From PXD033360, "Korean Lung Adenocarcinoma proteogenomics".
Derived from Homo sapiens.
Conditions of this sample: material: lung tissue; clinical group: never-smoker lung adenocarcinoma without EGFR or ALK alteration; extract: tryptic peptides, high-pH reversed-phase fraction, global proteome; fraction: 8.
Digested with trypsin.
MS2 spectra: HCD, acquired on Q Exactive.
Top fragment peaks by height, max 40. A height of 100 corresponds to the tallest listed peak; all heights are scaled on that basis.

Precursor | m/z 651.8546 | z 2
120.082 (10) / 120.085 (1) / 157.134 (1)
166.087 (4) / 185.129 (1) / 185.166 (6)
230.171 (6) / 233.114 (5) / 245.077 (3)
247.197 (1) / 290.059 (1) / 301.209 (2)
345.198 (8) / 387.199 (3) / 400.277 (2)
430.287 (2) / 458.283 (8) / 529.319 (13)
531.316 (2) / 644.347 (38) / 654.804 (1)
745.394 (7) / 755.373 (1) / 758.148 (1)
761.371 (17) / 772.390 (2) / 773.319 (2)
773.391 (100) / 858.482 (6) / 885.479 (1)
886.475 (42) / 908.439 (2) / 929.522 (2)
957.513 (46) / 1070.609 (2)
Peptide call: [+229.1629]-DLADELALVD [0.99]
PTMs: a TMT 6/10/11-plex tag on the N-terminus
Elemental formula: C54[13C]4H96N11[15N]O21
Theoretical neutral mass: 1301.6918 Da
Error: +2.2 ppm
Cleavages seen: 8 of 9
Order not shown by the fragments: V9-D10
Fragment annotation:
internal LA-CO 157.13
internal LA 185.13
cleaved tag 230.17
y2 233.11
internal DE 245.08
b1 345.20
a2 430.29
b2 458.28
b3 529.32
b4 644.35
a5 745.39
b5-H2O 755.37
b5 773.39
a6 858.48
b6 886.48
a7 929.52
b7 957.51